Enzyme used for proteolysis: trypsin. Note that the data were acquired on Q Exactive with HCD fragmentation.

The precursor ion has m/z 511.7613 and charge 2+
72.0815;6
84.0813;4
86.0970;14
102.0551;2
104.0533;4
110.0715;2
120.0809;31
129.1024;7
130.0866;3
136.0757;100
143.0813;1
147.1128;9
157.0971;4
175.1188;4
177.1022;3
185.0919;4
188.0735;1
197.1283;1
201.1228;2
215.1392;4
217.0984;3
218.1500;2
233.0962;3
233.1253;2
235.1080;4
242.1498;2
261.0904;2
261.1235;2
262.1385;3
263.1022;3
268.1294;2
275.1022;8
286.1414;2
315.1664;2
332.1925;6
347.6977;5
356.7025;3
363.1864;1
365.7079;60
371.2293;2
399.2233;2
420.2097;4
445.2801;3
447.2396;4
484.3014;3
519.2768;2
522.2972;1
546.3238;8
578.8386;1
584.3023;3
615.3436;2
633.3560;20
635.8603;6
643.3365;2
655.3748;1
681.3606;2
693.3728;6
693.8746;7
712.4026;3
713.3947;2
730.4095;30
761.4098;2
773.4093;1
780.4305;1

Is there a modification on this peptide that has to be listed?
Yes, record acetylation on the N-terminus.

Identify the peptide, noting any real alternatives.
#1 [+42.0106]-SYPSTLNAK (prob. 99%)

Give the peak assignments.
y1+ = 147.1128, y2+ = 218.1500, y3+ = 332.1925, y4+ = 445.2801, y5+ = 546.3238, y6+ = 633.3560, y7+ = 730.4095, y7++ = 365.7079, y8++ = 447.2396, y1-H2O+ = 129.1024, y1-NH3+ = 130.0866, y2-NH3+ = 201.1228, y3-NH3+ = 315.1664, y6-H2O+ = 615.3436, y7-H2O+ = 712.4026, y7-H2O++ = 356.7025, b2-H2O+ = 275.1022, a1+ = 102.0551, PS-CO internal = 157.0971, PS internal = 185.0919, TL-H2O internal = 197.1283, TL internal = 215.1392, YP internal = 261.1235, PST-H2O internal = 268.1294, PST internal = 286.1414, PSTL internal = 399.2233, PSTLNA internal = 584.3023, K-NH3 immonium = 84.0813, L/I immonium = 86.0970, Y immonium = 136.0757

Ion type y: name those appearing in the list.
y1, y2, y3, y4, y5, y6, y7 and y8.

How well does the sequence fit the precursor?
We calculate m/z 511.7613, so the error is 0.0 ppm.

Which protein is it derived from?
Vacuolar proton pump subunit B (PSYICH_LOCUS592, A0A9P0CH32), residues 2 to 10.